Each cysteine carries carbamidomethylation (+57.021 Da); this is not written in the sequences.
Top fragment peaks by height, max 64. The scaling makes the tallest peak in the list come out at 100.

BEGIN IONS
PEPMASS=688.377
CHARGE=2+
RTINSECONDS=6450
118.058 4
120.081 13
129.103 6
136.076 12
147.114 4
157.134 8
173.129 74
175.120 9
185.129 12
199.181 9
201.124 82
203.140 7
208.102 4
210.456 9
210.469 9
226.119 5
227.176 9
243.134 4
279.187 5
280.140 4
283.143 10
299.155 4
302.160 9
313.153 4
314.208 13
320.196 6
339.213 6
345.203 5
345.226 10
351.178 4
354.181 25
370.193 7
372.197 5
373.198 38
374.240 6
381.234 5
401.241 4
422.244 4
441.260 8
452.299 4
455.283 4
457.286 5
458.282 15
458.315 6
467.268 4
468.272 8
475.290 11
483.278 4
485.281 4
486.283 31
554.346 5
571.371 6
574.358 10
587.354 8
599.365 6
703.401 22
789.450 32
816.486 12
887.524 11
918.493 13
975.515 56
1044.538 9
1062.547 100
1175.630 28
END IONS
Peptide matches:
1. SLLSGETTELGLR (prob. 99%)
Chemical formula: C58H102N16O22
Calculated mass: 1374.7355 Da
Explained intensity: 53%
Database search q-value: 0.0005
Species: Drosophila melanogaster
Measured neutral mass: 1374.739 Da
Order not fixed by the main ion series: S1-L2, G11-L12
Assigned peaks: 173.129 a2 | 175.120 y1 | 199.181 int LL-CO | 201.124 b2 | 227.176 int LL | 243.134 int EL | 314.208 b3 | 345.226 y3 | 401.241 b4 | 458.315 y4 | 587.354 y5 | 789.450 y7 | 918.493 y8 | 975.515 y9 | 1044.538 y10-H2O | 1062.547 y10 | 1175.630 y11

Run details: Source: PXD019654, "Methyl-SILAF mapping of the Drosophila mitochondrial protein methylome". The sample comes from Drosophila melanogaster. Protein cleavage by trypsin. Fragmentation technique: HCD.